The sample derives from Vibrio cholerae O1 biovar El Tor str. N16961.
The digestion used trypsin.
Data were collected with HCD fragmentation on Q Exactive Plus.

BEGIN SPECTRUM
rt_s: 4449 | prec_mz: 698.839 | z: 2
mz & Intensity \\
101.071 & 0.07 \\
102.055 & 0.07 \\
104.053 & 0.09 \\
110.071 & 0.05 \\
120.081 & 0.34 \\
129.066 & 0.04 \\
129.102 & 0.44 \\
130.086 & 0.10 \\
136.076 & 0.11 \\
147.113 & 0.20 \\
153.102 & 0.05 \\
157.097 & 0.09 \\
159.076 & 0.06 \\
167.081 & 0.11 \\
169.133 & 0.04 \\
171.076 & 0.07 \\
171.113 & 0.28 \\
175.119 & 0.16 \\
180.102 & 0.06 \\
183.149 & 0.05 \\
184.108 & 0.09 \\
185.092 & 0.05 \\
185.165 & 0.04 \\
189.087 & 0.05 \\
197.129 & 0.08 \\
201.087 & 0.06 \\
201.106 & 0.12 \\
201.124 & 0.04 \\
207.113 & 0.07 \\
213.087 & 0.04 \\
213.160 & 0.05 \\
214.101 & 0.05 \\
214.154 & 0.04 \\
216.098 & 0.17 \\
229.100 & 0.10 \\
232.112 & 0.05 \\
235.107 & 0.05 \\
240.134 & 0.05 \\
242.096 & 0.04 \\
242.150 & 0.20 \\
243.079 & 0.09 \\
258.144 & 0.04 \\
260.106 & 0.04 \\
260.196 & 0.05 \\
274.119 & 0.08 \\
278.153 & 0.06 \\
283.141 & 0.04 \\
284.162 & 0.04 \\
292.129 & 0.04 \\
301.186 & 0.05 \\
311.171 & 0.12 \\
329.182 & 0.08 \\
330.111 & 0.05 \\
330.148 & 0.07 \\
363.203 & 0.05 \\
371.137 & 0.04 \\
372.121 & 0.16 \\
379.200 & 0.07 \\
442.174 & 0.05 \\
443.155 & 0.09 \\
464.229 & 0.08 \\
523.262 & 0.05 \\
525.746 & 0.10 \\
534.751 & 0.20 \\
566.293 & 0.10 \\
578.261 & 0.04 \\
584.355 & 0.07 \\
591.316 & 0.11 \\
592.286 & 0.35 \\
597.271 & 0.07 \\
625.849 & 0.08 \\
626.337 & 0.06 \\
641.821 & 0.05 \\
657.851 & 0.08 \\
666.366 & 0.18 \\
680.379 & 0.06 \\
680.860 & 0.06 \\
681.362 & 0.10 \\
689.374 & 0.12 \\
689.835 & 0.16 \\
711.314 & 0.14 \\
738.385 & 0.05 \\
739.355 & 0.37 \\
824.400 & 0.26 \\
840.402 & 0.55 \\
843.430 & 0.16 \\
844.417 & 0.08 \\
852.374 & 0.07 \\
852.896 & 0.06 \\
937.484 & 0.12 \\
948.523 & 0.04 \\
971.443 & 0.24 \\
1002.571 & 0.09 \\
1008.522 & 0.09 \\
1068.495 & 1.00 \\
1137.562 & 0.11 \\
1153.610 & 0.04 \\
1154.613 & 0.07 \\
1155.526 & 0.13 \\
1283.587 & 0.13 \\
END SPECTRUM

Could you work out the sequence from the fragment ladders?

The precursor ion at m/z 698.839 carries charge 2+, so its neutral mass is 1395.663 Da.

From the C-terminus, the y series, with water plus one proton (19.018) as its origin:
y1 175.119: +156.101 = R
y? 464.229: +289.110 = an unassigned stretch
y? 592.286: +128.057 = a gap that may be Q, or A + G (this step gives no order)
y? 739.355: +147.069 = F
y? 840.402: +101.047 = T
y? 971.443: +131.041 = M
y? 1068.495: +97.052 = P
y? 1155.526: +87.031 = S
y? 1283.587: +128.061 = a gap that may be Q, or A + G (this step gives no order)
Subtract the last y ion from the whole peptide (MH+): 113.08 = L/I

b series, read from the N-terminus, starting from a proton (1.007):
b2 171.113: +170.106 = a gap that may be A + V, or G + L/I (this step gives no order)
b3 242.150: +71.037 = A
b4 329.182: +87.032 = S

Joining the ladders at b 171.113 and y 1283.587: 57.02 = G

Sequence with mass gaps: LGASPMTF[128.057][289.110]R. I and L are not distinguished.

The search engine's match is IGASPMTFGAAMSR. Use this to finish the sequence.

128.057: GA, 128.059 by calculation
289.110: AMS, 289.110 by calculation
Total: 1395.664 Da calculated, 1395.663 Da from the precursor.

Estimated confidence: firm, 99%
Peak labels:
- internal GA-CO, 101.071
- imm M, 104.053
- imm F, 120.081
- internal GA, 129.066
- b2-H2O, 153.102
- internal SP-CO, 157.097
- internal AS, 159.076
- internal SP-H2O, 167.081
- b2, 171.113
- y1, 175.119
- internal SP, 185.092
- internal PM-CO, 201.106
- a3, 214.154
- internal GAS, 216.098
- internal PM, 229.100
- b3, 242.150
- internal AAM, 274.119
- a4, 301.186
- b4-H2O, 311.171
- b4, 329.182
- internal PMT, 330.148
- y4, 464.229
- y10-H2O++, 525.746
- y10++, 534.751
- y11++, 578.261
- y6, 592.286
- prec-H2O++, 689.835
- y7, 739.355
- y8, 840.402
- y9, 971.443
- y10, 1068.495
- y11, 1155.526
- y13, 1283.587